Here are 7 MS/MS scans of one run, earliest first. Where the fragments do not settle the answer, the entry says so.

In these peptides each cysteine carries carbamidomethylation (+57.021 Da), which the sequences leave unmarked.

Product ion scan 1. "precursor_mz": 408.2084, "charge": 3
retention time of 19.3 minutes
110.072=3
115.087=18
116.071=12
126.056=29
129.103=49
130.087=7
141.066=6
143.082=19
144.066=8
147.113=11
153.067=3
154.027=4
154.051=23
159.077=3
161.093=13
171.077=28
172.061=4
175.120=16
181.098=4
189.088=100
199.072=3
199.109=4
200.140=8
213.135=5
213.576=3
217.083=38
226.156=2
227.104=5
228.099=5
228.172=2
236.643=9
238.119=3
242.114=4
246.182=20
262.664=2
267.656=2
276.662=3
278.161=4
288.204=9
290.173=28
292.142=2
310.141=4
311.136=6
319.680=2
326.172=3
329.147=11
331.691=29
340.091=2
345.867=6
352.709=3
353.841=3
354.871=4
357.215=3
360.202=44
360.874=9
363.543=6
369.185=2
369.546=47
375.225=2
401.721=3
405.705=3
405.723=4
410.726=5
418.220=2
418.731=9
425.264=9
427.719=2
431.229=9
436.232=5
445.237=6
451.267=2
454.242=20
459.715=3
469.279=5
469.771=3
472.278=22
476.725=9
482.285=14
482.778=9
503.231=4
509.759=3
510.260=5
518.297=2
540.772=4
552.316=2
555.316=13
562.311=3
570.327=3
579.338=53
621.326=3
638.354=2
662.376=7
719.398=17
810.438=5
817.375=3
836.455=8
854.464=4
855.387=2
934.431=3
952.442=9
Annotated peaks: 147.113 = y1, 246.182 = y2, 375.225 = y3, 472.278 = y4, 236.643 = y4^2+, 855.387 = y7, 952.442 = y8, 476.725 = y8^2+, 540.772 = y9^2+, 143.082 = b2, 469.279 = b5, 570.327 = b6, 129.103 = y1-H2O, 130.087 = y1-NH3, 228.172 = y2-H2O, 357.215 = y3-H2O, 555.316 = y5-H3PO4, 278.161 = y5-H3PO4^2+, 854.464 = y8-H3PO4, 934.431 = y8-H2O, 451.267 = b5-H2O, 552.316 = b6-H2O, 276.662 = b6-H2O^2+, 115.087 = a2
Rank 1: AAKPTTT[+79.9663]PEVK - 0.99
Monoisotopic mass: 1221.6006 Da | Precursor mass error: +2.2 ppm | Protein match: Microtubule-associated protein 1B (MAP1B, P46821) | Protein positions: 2299-2309

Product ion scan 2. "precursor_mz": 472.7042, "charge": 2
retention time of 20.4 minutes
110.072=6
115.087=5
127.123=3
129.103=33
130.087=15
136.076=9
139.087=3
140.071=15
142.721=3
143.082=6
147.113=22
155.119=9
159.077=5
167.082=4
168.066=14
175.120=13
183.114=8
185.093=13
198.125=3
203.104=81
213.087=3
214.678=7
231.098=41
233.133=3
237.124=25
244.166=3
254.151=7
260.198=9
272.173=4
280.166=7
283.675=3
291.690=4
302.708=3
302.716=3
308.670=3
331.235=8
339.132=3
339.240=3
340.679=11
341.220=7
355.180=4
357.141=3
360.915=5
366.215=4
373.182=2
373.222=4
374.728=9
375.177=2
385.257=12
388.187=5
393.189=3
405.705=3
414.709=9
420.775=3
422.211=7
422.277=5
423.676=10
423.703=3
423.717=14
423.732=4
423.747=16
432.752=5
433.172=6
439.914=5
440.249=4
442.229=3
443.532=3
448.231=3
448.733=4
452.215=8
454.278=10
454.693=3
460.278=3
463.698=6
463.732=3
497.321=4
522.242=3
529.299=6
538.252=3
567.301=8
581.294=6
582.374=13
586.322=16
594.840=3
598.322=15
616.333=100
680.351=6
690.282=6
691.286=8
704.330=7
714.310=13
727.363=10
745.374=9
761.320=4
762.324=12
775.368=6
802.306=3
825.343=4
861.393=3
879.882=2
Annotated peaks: 147.113 = y1, 260.198 = y2, 331.235 = y3, 460.278 = y4, 714.310 = y6, 231.098 = b2, 129.103 = y1-H2O, 130.087 = y1-NH3, 529.299 = y5-H3PO4, 616.333 = y6-H3PO4, 308.670 = y6-H3PO4^2+, 745.374 = y7-H3PO4, 825.343 = y7-H2O, 213.087 = b2-H2O, 203.104 = a2, 423.717 = p-H3PO4^2+, 463.698 = p-H2O^2+
Rank 1: TESS[+79.9663]EALK - 0.85 / TES[+79.9663]SEALK - 0.10
These differ only in where the modification sits.
Monoisotopic mass: 943.3900 Da | Precursor mass error: +4.1 ppm | Protein match: Microtubule-associated protein 1A (MAP1A, P78559) | Protein positions: 382-389

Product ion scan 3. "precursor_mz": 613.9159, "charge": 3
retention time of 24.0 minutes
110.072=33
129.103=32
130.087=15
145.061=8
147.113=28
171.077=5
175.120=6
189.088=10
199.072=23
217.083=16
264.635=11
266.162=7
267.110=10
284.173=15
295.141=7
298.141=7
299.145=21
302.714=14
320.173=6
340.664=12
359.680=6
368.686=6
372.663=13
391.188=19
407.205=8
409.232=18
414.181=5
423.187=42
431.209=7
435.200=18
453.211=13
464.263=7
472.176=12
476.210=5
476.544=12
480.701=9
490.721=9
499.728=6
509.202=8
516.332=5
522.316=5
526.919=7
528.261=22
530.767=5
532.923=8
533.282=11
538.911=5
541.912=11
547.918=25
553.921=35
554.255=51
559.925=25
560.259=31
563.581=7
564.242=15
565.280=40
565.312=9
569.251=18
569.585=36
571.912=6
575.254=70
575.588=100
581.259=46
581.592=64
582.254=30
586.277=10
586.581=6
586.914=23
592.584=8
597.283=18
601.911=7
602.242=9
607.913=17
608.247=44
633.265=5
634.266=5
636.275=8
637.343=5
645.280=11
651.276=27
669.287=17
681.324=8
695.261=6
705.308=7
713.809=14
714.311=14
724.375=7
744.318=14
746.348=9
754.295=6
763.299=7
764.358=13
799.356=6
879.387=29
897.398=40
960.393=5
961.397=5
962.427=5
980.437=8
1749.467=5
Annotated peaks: 147.113 = y1, 284.173 = y2, 431.209 = y3, 528.261 = y4, 264.635 = y4^2+, 695.261 = y5, 472.176 = y7^2+, 217.083 = b2, 453.211 = b4, 582.254 = b5, 669.287 = b6, 897.398 = b8, 499.728 = b9^2+, 129.103 = y1-H2O, 130.087 = y1-NH3, 266.162 = y2-H2O, 414.181 = y3-NH3, 464.263 = y4-CH4SO, 597.283 = y5-H3PO4, 299.145 = y5-H3PO4^2+, 744.318 = y6-H3PO4, 372.663 = y6-H3PO4^2+, 423.187 = y7-H3PO4^2+, 960.393 = y8-H3PO4, 480.701 = y8-H3PO4^2+, 645.280 = y11-H3PO4^2+, 713.809 = y12-H3PO4^2+, 199.072 = b2-H2O, 298.141 = b3-H2O, 435.200 = b4-H2O, 564.242 = b5-H2O, 651.276 = b6-H2O, 764.358 = b7-H2O, 879.387 = b8-H2O, 980.437 = b9-H2O, 490.721 = b9-H2O^2+, 189.088 = a2, 554.255 = a5, 581.259 = p-H3PO4^3+, 592.584 = p-CH4SO^3+, 607.913 = p-H2O^3+, 608.247 = p-NH3^3+, 267.110 = int. HE, 110.072 = H immonium, 581.592 = p-H3PO4^3+ isotope, 714.311 = y12-H3PO4^2+ isotope, 961.397 = y8-H3PO4 isotope
Rank 1: ESVHESIDTM[+15.9949]S[+79.9663]PM[+15.9949]HK - 0.99
Monoisotopic mass: 1838.7216 Da | Precursor mass error: +2.3 ppm | Protein match: Microtubule-associated protein 2 (MAP2, P11137) | Protein positions: 600-614

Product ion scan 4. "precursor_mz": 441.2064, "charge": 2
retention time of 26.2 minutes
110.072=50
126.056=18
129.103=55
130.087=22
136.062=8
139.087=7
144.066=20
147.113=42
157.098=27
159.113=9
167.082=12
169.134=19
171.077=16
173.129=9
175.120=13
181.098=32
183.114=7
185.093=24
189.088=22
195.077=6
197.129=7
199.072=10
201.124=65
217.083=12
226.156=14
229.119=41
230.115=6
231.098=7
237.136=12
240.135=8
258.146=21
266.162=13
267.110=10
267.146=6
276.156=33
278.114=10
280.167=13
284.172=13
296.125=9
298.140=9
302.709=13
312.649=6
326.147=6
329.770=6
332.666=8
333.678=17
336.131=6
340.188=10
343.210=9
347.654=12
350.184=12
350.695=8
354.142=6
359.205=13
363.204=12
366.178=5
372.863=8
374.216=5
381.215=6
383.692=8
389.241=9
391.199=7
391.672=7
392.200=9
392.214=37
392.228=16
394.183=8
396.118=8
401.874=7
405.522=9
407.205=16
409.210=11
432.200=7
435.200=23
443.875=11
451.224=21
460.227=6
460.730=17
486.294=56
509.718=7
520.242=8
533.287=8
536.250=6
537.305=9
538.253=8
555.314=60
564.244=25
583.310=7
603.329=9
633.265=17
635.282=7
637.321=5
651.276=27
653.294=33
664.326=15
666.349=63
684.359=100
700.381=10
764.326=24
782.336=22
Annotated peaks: 147.113 = y1, 276.156 = y2, 389.241 = y3, 486.294 = y4, 653.294 = y5, 782.336 = y6, 391.672 = y6^2+, 229.119 = b2, 396.118 = b3, 129.103 = y1-H2O, 130.087 = y1-NH3, 258.146 = y2-H2O, 555.314 = y5-H3PO4, 635.282 = y5-H2O, 684.359 = y6-H3PO4, 764.326 = y6-H2O, 298.140 = b3-H3PO4, 637.321 = b6-H3PO4, 201.124 = a2, 392.214 = p-H3PO4^2+, 432.200 = p-H2O^2+, 340.188 = int. PLE
Rank 1: VES[+79.9663]PLEK - 0.99
Monoisotopic mass: 880.3943 Da | Precursor mass error: +4.5 ppm | Protein match: Phospholipid phosphatase-related protein type 5 (PLPPR5, Q32ZL2) | Protein positions: 300-306

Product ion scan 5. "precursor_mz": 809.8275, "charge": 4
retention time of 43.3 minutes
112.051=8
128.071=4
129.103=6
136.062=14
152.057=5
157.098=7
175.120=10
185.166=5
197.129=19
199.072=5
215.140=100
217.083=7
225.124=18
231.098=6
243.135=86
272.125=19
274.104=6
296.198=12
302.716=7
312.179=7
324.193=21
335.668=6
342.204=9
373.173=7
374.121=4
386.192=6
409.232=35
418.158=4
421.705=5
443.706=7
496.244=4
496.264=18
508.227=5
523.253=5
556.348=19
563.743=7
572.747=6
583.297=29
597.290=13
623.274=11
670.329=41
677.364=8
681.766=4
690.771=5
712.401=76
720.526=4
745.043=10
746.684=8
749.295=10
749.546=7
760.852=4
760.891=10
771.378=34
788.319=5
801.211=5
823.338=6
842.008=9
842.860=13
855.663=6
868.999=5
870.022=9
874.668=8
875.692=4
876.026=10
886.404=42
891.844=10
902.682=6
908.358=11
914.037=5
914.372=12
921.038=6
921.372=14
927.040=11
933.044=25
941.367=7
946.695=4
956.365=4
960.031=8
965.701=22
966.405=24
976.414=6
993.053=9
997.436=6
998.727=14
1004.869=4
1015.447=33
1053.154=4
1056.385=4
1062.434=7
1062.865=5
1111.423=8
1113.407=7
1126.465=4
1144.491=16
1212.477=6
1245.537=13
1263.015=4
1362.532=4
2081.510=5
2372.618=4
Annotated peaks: 175.120 = y1, 312.179 = y2, 409.232 = y3, 496.264 = y4, 583.297 = y5, 670.329 = y6, 335.668 = y6^2+, 771.378 = y7, 386.192 = y7^2+, 886.404 = y8, 443.706 = y8^2+, 1015.447 = y9, 508.227 = y9^2+, 1144.491 = y10, 572.747 = y10^2+, 1245.537 = y11, 623.274 = y11^2+, 891.844 = y16^2+, 956.365 = y17^2+, 855.663 = y23^3+, 874.668 = y24^3+, 908.358 = y25^3+, 946.695 = y26^3+, 965.701 = y27^3+, 998.727 = y28^3+, 749.295 = y28^4+, 243.135 = b2, 342.204 = b3, 1111.423 = b21^2+, 997.436 = y9-H2O, 563.743 = y10-H2O^2+, 842.860 = y16-H3PO4^2+, 225.124 = b2-H2O, 324.193 = b3-H2O, 496.244 = b5-H2O, 597.290 = b6-H2O, 1062.434 = b21-H3PO4^2+, 215.140 = a2, 129.103 = int. VG-CO, 157.098 = int. VG, 199.072 = int. DT-H2O, 217.083 = int. DT, 231.098 = int. ET, 272.125 = int. VGD, 274.104 = int. GDT, 373.173 = int. VGDT, 374.121 = int. EED, 749.546 = y28^4+ isotope
Rank 1: ELVGDTGSQEGDHEPS[+79.9663]GSETEEDTSSSPHR - 0.60 / ELVGDTGSQEGDHEPSGS[+79.9663]ETEEDTSSSPHR - 0.40
These differ only in where the modification sits.
Protein match: Small integral membrane protein 13 (SMIM13, P0DJ93) | Protein positions: 43-72

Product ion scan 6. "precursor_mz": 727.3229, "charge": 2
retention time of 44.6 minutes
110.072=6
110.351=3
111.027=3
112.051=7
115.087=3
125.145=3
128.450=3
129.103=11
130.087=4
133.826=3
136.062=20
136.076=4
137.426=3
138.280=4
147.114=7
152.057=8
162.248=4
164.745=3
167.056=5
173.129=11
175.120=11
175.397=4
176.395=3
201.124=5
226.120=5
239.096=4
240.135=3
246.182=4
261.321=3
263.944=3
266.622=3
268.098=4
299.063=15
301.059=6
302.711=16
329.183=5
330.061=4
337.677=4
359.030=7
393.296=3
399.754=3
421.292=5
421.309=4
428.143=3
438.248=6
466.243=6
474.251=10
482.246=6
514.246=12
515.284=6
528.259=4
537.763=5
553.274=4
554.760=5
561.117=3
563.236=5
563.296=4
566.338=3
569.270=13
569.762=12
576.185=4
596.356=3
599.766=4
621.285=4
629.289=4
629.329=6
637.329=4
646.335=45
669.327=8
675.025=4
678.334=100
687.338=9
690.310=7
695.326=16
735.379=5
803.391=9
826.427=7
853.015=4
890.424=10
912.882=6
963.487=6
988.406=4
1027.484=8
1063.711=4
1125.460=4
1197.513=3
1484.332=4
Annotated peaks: 175.120 = y1, 474.251 = y4, 621.285 = y5, 988.406 = y8, 1125.460 = y9, 563.236 = y9^2+, 201.124 = b2, 329.183 = b3, 466.243 = b4, 553.274 = b5, 690.310 = y6-H3PO4, 803.391 = y7-H3PO4, 890.424 = y8-H3PO4, 1027.484 = y9-H3PO4, 514.246 = y9-H3PO4^2+, 735.379 = b7-H3PO4, 173.129 = a2, 438.248 = a4, 678.334 = p-H3PO4^2+, 695.326 = p-CH4SO^2+, 110.072 = H immonium
Rank 1: SIQHSIS[+79.9663]M[+15.9949]PAMR - 0.95
Monoisotopic mass: 1452.6255 Da | Precursor mass error: +4.0 ppm

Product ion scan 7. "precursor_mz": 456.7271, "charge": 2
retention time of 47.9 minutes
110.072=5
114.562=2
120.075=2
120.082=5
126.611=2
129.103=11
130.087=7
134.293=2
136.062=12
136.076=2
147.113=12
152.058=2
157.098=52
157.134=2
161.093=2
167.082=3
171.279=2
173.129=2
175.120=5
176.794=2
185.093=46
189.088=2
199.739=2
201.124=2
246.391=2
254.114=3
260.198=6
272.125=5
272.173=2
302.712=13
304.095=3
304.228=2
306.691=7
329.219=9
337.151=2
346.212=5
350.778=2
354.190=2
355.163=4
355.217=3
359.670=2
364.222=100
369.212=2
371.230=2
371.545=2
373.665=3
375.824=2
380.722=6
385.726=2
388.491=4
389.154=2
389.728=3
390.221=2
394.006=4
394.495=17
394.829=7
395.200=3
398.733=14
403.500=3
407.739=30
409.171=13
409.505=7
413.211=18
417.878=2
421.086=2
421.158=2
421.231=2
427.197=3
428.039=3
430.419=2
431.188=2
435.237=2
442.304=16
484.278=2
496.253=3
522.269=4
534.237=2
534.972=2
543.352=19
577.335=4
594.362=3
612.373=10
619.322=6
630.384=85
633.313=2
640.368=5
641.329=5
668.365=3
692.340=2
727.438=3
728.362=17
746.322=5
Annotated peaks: 147.113 = y1, 260.198 = y2, 427.197 = y3, 641.329 = y5, 728.362 = y6, 413.211 = y7^2+, 185.093 = b2, 272.125 = b3, 129.103 = y1-H2O, 130.087 = y1-NH3, 329.219 = y3-H3PO4, 442.304 = y4-H3PO4, 522.269 = y4-H2O, 543.352 = y5-H3PO4, 630.384 = y6-H3PO4, 727.438 = y7-H3PO4, 364.222 = y7-H3PO4^2+, 167.082 = b2-H2O, 254.114 = b3-H2O, 355.163 = b4-H2O, 668.365 = b7-H3PO4, 157.098 = a2, 407.739 = p-H3PO4^2+, 161.093 = int. ST-CO, 189.088 = int. ST
Rank 1: SPSTIS[+79.9663]LK - 0.85 / SPSTLS[+79.9663]LK - 0.15
Mass alone cannot separate the I and L versions.
Monoisotopic mass: 911.4365 Da | Precursor mass error: +3.4 ppm

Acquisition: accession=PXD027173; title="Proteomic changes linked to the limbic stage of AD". The origin of the sample is Homo sapiens. Conditions of this sample: material: brain tissue, perirhinal cortex; clinical group: Alzheimer's disease (Braak stage III-IV); extract: Fe(III)-IMAC phosphopeptide enrichment. The peptides come from proteins digested with trypsin. Precursors were fragmented using HCD; instrument: Q Exactive HF.